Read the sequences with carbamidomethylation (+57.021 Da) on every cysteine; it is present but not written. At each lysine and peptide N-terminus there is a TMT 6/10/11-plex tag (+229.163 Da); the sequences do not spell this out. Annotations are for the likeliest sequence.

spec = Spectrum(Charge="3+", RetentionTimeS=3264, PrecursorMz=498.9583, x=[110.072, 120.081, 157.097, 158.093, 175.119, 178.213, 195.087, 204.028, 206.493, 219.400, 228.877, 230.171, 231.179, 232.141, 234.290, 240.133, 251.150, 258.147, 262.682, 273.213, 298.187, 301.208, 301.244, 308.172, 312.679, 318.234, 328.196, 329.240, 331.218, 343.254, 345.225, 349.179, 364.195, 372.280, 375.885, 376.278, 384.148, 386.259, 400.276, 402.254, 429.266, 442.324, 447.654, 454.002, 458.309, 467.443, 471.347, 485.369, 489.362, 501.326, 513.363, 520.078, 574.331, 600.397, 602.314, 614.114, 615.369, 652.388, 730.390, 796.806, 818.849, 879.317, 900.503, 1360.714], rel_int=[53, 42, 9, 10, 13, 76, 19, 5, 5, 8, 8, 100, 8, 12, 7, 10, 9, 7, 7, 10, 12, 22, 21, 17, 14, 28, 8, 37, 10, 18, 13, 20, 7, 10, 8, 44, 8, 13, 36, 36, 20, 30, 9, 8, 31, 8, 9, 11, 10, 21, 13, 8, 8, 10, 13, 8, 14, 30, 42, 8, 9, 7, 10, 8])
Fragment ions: y1 (175.119), y2 (232.141), y3 (345.225), y4 (458.309), y5²⁺ (298.187), y6 (652.388), b1 (331.218), b2 (402.254), b3 (501.326), b4 (615.369), b5 (730.390), b7 (900.503), y1-NH3 (158.093), y3-NH3 (328.196), int(LGH) (308.172), imm. H (110.072), intact tag (230.171)
Peptide: TAVNDLGHLLGR, secure, 99%
Mods: only the fixed ones
Chemical formula: C62[13C]4H112N19[15N]O19
Calculated monoisotopic mass: 1493.8517 Da
Share of listed intensity explained: 38%
Bond coverage: 11 of 11
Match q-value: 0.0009
Protein match: Arginine-hydroxylase NDUFAF5, mitochondrial (Ndufaf5, A2APY7)
Species: Mus musculus
Measured neutral mass: 1493.853 Da
Termini: one end was not made by the enzyme

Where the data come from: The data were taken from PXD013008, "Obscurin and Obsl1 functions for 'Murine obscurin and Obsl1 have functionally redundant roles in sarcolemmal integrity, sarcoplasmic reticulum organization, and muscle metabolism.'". Origin (species): Mus musculus. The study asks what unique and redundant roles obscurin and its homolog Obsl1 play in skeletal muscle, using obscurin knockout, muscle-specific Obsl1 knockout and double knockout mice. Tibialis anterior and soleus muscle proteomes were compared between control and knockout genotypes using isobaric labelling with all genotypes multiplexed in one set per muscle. Recorded for this sample: run type: fraction series; material: tibialis anterior muscle. The proteins underwent trypsin digestion. The instrument was LTQ Orbitrap Elite, and the fragmentation method was HCD.